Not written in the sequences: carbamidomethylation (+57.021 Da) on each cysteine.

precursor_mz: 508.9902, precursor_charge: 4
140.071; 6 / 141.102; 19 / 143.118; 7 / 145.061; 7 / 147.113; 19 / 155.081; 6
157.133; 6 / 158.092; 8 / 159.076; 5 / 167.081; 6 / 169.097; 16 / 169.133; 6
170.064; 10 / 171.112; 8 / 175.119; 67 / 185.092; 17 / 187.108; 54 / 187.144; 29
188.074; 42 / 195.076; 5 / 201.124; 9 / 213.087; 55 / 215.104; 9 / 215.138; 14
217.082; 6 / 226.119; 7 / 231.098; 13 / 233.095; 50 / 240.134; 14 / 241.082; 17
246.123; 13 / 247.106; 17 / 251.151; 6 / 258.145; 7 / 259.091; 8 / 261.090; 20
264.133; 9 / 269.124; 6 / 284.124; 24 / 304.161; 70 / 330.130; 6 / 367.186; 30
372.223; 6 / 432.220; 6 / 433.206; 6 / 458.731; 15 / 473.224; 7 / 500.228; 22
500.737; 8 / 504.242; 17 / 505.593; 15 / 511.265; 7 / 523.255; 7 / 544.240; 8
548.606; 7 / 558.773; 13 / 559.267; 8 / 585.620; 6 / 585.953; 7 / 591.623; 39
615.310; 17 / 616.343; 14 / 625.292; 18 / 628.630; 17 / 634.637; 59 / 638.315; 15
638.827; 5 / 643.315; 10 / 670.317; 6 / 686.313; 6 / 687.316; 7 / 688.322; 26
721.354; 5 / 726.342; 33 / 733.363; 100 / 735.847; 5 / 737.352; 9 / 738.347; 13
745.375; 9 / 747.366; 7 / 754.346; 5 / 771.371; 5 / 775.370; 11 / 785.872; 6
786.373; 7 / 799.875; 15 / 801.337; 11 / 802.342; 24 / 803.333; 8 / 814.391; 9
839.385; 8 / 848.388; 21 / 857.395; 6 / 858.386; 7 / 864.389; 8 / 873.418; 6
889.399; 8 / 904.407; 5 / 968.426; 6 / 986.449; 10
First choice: MEEEERLAEQQRAEER (99%)
Modified residues: none; Formula: C80H133N27O33S; Mass error: +1.8 ppm; Share of listed intensity explained: 28%; From protein: Plectin (PLEC, Q15149); Position in protein: 1481-1496; Protein's organism: Homo sapiens; Precursor neutral mass: 2031.932 Da; Order not fixed by the main ion series: E5-R6, Q10-R12
Ion assignments: y2 = 304.161, y1 = 175.119, y15+++ = 634.637, a2 = 233.095, y14+++ = 591.623, b2 = 261.090, y10++ = 615.310, y4 = 504.242, y7++ = 458.731, y12+++ = 505.593, y9++ = 558.773, y5-NH3 = 643.315, y1-NH3 = 158.092, y8++ = 523.255, y13+++ = 548.606, y3 = 433.206, int(AEE) = 330.130, y6-NH3 = 771.371

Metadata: Derived from Homo sapiens. The sample: material: cell line; strain: OVKATE. Enzymatic digestion was performed using trypsin. The spectra were recorded with HCD fragmentation.